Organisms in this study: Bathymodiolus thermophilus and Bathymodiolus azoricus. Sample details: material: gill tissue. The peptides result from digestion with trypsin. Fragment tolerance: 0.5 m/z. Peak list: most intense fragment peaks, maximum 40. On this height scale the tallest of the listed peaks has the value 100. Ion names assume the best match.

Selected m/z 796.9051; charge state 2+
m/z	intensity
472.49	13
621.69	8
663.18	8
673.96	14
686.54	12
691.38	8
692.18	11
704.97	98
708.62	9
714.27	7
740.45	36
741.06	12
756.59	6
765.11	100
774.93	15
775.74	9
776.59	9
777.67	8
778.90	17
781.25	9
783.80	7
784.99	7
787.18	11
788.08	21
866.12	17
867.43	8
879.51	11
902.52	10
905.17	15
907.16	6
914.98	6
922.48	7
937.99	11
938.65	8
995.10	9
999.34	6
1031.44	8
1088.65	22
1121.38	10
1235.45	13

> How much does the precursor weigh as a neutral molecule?
Computed: 1591.796 Da. Method: (m/z − 1.00728) × 2.

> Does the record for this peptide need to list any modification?
Yes, as follows: oxidation on M3.

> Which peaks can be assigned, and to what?
y4 at 472.49, y6 +VD at 686.54, y8 +TD at 902.52, y9 +E at 1031.44, y10 +G at 1088.65, y11 +F at 1235.45, y12^2 +M(ox) at 692.18, y13^2 +P at 740.45, b6 at 691.38, b10 at 1121.38, parent-H2O^2 at 788.08

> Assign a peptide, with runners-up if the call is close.
LPM(ox)FGETDVDAILR [0.99]